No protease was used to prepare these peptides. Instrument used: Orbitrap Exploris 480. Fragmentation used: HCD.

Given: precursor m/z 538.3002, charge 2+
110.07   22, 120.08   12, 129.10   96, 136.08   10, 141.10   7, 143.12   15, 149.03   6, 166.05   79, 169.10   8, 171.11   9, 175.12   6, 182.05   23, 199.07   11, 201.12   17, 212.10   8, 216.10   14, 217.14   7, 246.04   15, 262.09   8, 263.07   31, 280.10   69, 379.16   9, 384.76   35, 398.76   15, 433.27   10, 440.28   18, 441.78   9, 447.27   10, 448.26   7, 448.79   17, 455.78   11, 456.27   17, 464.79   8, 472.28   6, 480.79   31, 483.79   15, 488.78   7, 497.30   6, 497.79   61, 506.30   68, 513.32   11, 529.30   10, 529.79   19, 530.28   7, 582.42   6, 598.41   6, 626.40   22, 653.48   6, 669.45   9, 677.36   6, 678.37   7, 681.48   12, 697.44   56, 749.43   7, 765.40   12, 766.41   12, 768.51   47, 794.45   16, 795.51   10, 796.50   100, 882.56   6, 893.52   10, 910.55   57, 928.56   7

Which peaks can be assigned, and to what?
| m/z | ion |
|---|---|
| 166.05 | y1 +M[+15.9949] |
| 280.10 | y2 +N |
| 379.16 | y3 +V |
| 480.79 | y8++ |
| 513.32 | b4 |
| 626.40 | b5 +L |
| 697.44 | b6 +A |
| 796.50 | b7 +V |
| 398.76 | b7++ |
| 910.55 | b8 +N |
| 455.78 | b8++ |
| 216.10 | y2-CH4SO |
| 262.09 | y2-H2O |
| 263.07 | y2-NH3 |
| 448.79 | y8-CH4SO++ |
| 472.28 | y8-NH3++ |
| 893.52 | b8-NH3 |
| 447.27 | b8-NH3++ |
| 201.12 | a2 |
| 768.51 | a7 |
| 882.56 | a8 |
| 506.30 | precursor-CH4SO++ |
| 529.30 | precursor-H2O++ |
| 529.79 | precursor-NH3++ |
| 143.12 | int. AV-CO |
| 171.11 | int. AV |

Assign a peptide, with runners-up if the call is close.
DLRKLAVNM[+15.9949]
Assignment confidence: near certain

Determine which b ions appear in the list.
b4, b5, b6, b7 and b8.

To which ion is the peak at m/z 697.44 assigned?
m/z 697.44: b6, the first 6 residues (DLRKLA), charge 1+.

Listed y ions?
y1, y2, y3 and y8.

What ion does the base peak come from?
m/z: 796.50 | Ion: b7 | Description: the first 7 residues (DLRKLAV), charge 1+